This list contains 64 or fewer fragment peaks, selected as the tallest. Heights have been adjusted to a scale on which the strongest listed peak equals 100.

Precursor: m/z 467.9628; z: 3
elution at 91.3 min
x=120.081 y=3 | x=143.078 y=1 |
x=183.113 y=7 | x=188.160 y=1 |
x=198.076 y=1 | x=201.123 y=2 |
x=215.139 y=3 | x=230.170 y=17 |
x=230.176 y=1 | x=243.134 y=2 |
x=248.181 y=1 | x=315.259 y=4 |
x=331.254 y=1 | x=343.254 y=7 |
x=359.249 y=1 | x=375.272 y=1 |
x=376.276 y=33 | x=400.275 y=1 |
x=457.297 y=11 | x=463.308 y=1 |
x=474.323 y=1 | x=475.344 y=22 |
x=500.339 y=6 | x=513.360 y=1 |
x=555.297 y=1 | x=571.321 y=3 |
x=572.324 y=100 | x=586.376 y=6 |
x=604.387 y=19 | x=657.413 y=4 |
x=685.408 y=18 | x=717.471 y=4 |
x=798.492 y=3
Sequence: [+229.1629]-INDIIEVK[+229.1629] (almost certain)
Mods: a TMT 6/10/11-plex tag on the N-terminus and a TMT 6/10/11-plex tag on K8
Elemental formula: C58[13C]8H114N12[15N]2O18
Calculated mass: 1400.8645 Da
Precursor mass error: +1.5 ppm
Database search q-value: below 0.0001
Source protein: Unconventional myosin-Id (MYO1D, O94832)
Protein positions: 359-366
Organism: Homo sapiens
Order taken from the database: none
Labelled peaks: 215.139 (internal-IE-CO) | 230.170 (cleaved tag) | 243.134 (internal-IE) | 315.259 (a1) | 343.254 (b1) | 359.249 (y1-NH3) | 376.276 (y1) | 457.297 (b2) | 475.344 (y2) | 555.297 (b3-NH3) | 572.324 (b3) | 586.376 (y3-H2O) | 604.387 (y3) | 657.413 (a4) | 685.408 (b4) | 717.471 (y4) | 798.492 (b5)

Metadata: The specimen is from Homo sapiens. Conditions of this sample: run type: fraction series; material: cells; fraction: 4. The protease used was trypsin. Fragmentation by HCD; spectra measured on Q Exactive HF.